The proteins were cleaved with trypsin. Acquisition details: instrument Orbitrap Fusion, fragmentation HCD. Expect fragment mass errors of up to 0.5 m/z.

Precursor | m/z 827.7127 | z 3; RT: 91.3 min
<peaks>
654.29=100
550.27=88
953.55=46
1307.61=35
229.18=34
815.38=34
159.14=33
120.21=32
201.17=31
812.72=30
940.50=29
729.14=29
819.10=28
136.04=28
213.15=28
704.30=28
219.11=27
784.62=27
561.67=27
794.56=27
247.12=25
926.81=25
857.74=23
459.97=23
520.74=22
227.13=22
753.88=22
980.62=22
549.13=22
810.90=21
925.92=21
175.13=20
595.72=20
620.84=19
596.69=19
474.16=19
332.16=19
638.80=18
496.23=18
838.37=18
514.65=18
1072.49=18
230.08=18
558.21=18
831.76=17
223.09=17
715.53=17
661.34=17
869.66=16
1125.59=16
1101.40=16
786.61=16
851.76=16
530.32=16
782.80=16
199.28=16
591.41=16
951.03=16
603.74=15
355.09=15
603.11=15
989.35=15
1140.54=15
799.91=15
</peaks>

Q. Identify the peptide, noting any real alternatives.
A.
  FVAPEIEAMSVPAWDC[Carbamidomethyl]QPYDR | confident

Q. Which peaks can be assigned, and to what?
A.
175.13 → y1
550.27 → y4
838.37 → y6
953.55 → y7
1307.61 → y10
654.29 → y10^2
704.30 → y11^2
247.12 → b2
786.61 → b7
661.34 → y5-NH3
229.18 → b2-H2O
219.11 → a2
120.21 → immonium F
136.04 → immonium Y
159.14 → immonium W